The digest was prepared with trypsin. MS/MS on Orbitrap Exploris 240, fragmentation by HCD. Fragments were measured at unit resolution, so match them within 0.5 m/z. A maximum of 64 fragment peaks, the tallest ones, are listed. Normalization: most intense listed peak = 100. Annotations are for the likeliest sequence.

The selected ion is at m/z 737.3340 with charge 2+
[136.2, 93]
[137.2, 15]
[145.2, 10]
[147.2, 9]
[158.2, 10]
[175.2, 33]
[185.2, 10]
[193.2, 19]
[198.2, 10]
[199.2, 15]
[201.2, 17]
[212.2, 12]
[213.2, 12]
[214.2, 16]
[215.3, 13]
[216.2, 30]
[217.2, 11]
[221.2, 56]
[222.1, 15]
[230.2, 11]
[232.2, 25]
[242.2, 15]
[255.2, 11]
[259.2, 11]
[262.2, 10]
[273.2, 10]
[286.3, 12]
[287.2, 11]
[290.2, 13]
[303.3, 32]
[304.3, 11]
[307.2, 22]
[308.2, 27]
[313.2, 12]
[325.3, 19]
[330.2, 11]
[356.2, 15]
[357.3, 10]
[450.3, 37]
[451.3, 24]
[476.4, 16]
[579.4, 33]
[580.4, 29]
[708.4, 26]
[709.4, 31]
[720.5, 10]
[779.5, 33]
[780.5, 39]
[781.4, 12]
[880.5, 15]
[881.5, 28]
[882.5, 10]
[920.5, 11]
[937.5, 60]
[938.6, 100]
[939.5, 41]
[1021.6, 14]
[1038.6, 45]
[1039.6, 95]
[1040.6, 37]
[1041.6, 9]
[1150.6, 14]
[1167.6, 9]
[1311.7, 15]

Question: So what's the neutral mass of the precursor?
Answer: Result 1472.653 Da; calc: (m/z − 1.00728) × 2.

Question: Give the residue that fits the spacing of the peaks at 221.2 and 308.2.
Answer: The peaks are 87.0 apart, matching serine (S) with residue mass 87.0.

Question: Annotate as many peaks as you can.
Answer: y1 = 175.2, y2 = 232.2, y3 = 303.3, y4 = 450.3, y5 = 579.4, y6 = 708.4, y7 = 779.5, y8 = 880.5, y9 = 937.5, y10 = 1038.6, b2 = 221.2, b3 = 308.2, y1-NH3 = 158.2, y2-H2O = 214.2, y3-NH3 = 286.3, y9-NH3 = 920.5, y10-NH3 = 1021.6, b3-H2O = 290.2, a2 = 193.2

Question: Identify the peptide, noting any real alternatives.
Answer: YGSQTGTAEEFAGR, 99%

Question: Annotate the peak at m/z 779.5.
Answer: The ion at m/z 779.5 is y7, corresponding to the last 7 residues (AEEFAGR), charge 1+.